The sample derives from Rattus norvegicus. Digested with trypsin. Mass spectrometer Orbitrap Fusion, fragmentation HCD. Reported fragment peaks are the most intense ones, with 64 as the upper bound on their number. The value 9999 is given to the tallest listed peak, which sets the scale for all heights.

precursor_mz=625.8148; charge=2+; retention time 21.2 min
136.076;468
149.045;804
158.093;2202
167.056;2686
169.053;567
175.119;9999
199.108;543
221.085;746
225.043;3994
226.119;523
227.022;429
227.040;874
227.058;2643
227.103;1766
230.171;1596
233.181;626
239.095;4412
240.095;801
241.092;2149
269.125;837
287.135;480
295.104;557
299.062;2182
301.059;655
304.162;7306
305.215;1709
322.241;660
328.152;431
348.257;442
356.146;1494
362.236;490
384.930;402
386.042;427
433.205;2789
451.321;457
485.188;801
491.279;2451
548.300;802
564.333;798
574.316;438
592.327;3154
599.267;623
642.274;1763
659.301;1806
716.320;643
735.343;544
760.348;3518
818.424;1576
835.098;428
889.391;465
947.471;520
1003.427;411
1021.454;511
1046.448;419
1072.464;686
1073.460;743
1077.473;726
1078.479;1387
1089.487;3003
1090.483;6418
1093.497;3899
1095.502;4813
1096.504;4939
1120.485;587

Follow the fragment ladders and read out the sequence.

Converting the precursor at m/z 625.8148 (2+) to neutral mass gives 1249.615 Da.

y series, read from the C-terminus, starting from water plus a proton (19.018):
y1 175.119: +156.101 = R
y2 304.162: +129.043 = E
y3 433.205: +129.043 = E
y5 659.301: +226.096 = a gap that could be E + P
y6 760.348: +101.047 = T
y7 889.391: +129.043 = E
The whole peptide (MH+) lies 361.23 above the last y ion, matching G with the terminal +304.21

We read the b series from the N-terminus, starting from a proton (1.007):
b1 362.236: +361.229 = G with the terminal +304.21
b2 491.279: +129.043 = E
b3 592.327: +101.048 = T
b5 818.424: +226.097 = a gap that could be E + P
b6 947.471: +129.047 = E
Going from the last b ion to the whole peptide (MH+ minus water): 285.14 = a gap that could be E + R, or V + W

What the steps support is (tmtpro)-GET(226.097 Da)EER; they leave the rest open.

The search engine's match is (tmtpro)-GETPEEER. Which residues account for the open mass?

- PE: calculated 226.095, observed 226.097
Its calculated mass is 1249.611 Da, and the precursor gives 1249.615.

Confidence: confident
Labelled peaks:
| m/z | ion |
|---|---|
| 175.119 | y1 |
| 304.162 | y2 |
| 433.205 | y3 |
| 659.301 | y5 |
| 760.348 | y6 |
| 889.391 | y7 |
| 362.236 | b1 |
| 491.279 | b2 |
| 592.327 | b3 |
| 818.424 | b5 |
| 947.471 | b6 |
| 158.093 | y1-NH3 |
| 287.135 | y2-NH3 |
| 642.274 | y5-NH3 |
| 574.316 | b3-H2O |
| 564.333 | a3 |
| 328.152 | internal ETP |
| 356.146 | internal PEE |
| 485.188 | internal PEEE |
| 305.215 | whole tag |